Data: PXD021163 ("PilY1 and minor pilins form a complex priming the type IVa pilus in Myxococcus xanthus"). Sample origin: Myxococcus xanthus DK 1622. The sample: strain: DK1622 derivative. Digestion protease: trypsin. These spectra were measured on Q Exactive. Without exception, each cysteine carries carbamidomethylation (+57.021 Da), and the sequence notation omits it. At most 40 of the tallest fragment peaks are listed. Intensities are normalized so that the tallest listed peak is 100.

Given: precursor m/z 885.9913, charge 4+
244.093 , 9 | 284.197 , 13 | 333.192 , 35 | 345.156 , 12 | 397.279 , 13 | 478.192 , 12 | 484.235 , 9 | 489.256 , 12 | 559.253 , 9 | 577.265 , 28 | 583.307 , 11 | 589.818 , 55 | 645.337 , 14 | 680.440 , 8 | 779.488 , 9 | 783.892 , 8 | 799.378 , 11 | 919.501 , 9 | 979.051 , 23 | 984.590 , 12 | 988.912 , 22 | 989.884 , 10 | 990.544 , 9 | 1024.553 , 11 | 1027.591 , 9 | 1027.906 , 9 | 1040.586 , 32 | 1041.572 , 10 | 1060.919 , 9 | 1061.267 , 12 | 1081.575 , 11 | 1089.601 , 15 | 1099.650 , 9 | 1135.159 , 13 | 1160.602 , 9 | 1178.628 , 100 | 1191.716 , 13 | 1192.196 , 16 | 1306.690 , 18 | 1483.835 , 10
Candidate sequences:
#1 VGGFTDPSVEAVIALKPDLLLVQPGPGNQRPVEK (fairly confident)
PTMs: none
Molecular formula: C160H262N42O48
Mass error: +0.3 ppm
Bond coverage: 10 of 33
Peak assignments: int AVI = 284.197; int VIAL = 397.279; b6-H2O+ = 559.253; b6+ = 577.265; int PSVEAV = 583.307; y11++ = 589.818; y12-NH3++ = 645.337; y18++ = 979.051; y28+++ = 988.912; y9+ = 1024.553; y30+++ = 1060.919; y10+ = 1081.575; y20++ = 1099.650; y21++ = 1135.159; y11-H2O+ = 1160.602; y11+ = 1178.628; y22++ = 1191.716; y12+ = 1306.690